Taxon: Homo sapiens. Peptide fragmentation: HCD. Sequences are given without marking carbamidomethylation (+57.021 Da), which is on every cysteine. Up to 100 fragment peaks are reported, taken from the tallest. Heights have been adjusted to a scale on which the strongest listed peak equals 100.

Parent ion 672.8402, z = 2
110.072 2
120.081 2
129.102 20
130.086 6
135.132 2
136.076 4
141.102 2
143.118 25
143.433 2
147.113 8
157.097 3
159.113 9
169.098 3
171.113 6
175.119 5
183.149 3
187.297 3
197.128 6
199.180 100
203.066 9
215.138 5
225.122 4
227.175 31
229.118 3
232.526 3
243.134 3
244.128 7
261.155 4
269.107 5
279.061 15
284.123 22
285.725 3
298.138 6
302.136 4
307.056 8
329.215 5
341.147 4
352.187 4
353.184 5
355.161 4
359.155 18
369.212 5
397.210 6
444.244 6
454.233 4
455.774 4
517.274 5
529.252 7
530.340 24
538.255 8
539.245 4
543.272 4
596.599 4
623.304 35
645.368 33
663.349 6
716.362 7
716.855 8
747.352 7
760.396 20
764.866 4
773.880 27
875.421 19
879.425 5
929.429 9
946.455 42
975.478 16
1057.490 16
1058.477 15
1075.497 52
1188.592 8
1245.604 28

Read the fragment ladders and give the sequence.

Neutral precursor mass: 1343.666 Da, from m/z 672.8402 at charge 2+.

Take water plus a proton (19.018) as the start and read the y series from the C-terminus:
y1 147.113: +128.095 = K
y2 261.155: +114.042 = N
y4 530.340: +269.185 = maybe L/I + R; order not shown
y5 645.368: +115.028 = D
y6 760.396: +115.028 = D
y7 875.421: +115.025 = D
y8 946.455: +71.034 = A
y9 1075.497: +129.042 = E
y10 1188.592: +113.095 = L/I
y11 1245.604: +57.012 = G
Gap from the last y ion to MH+: 99.07 = V

Partial sequence: VGLEADDD(269.185 Da)NK. Read L as L or I.

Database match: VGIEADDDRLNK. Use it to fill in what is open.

RL accounts for the 269.185 gap (calc. 269.185).
The peptide's calculated mass is 1343.668 Da.

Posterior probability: 99%
Fragment ions:
mz,ion
147.113,y(1)
261.155,y(2)
530.340,y(4)
645.368,y(5)
760.396,y(6)
875.421,y(7)
946.455,y(8)
1075.497,y(9)
538.255,y(9)^2
1188.592,y(10)
1245.604,y(11)
623.304,y(11)^2
157.097,b(2)
130.086,y(1)-NH3
244.128,y(2)-NH3
929.429,y(8)-NH3
1057.490,y(9)-H2O
1058.477,y(9)-NH3
529.252,y(9)-H2O^2
129.102,a(2)
143.118,internal-GI-CO
171.113,internal-GI
215.138,internal-IE-CO
225.122,internal-IE-H2O
243.134,internal-IE